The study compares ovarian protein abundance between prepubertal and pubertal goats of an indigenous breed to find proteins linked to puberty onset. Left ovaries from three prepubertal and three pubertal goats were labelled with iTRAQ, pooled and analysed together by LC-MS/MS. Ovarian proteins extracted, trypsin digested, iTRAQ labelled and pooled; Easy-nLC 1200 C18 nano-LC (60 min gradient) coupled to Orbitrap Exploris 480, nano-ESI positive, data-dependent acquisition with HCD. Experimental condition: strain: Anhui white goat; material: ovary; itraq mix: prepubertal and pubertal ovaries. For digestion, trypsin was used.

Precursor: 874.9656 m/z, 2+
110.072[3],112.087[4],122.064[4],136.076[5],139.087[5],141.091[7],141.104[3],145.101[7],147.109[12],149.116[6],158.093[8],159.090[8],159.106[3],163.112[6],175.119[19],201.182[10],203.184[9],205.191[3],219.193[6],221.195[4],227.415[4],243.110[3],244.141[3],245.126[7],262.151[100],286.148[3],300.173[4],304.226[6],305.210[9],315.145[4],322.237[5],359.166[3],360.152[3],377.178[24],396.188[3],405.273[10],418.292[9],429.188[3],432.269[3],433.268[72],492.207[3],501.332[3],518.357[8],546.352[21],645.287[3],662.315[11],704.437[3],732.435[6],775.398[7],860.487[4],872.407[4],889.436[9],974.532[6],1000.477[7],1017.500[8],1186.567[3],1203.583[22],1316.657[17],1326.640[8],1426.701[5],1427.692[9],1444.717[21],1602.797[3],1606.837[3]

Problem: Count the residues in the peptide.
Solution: It contains 12 residues.

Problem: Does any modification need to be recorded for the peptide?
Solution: Yes, an iTRAQ 8-plex tag on the N-terminus.

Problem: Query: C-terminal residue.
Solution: That is arginine (R).

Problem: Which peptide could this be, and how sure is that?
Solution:
1. [iTRAQ8plex]-QIWQNLGLDDSR (99%)

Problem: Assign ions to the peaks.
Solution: {"y1": 175.119, "y2": 262.151, "y3": 377.178, "y4": 492.207, "y6": 662.315, "y7": 775.398, "y8": 889.436, "y9": 1017.500, "y10": 1203.583, "y11": 1316.657, "b1": 433.268, "b2": 546.352, "b3": 732.435, "b4": 860.487, "b5": 974.532, "y1-NH3": 158.093, "y2-H2O": 244.141, "y2-NH3": 245.126, "y3-H2O": 359.166, "y3-NH3": 360.152, "y6-NH3": 645.287, "y8-NH3": 872.407, "y9-NH3": 1000.477, "y10-NH3": 1186.567, "a1": 405.273, "a2": 518.357, "a3": 704.437, "internal QN": 243.110, "internal IW": 300.173, "internal WQ": 315.145, "internal WQN": 429.188, "imm(R-NH3)": 112.087, "imm(W)": 159.090}

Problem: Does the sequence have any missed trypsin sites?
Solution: None were missed.

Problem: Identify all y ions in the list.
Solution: y1, y2, y3, y4, y6, y7, y8, y9, y10 and y11.

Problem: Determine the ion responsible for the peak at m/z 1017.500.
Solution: The ion observed at m/z 1017.500 is y9. It represents the last 9 residues (QNLGLDDSR), charge 1+.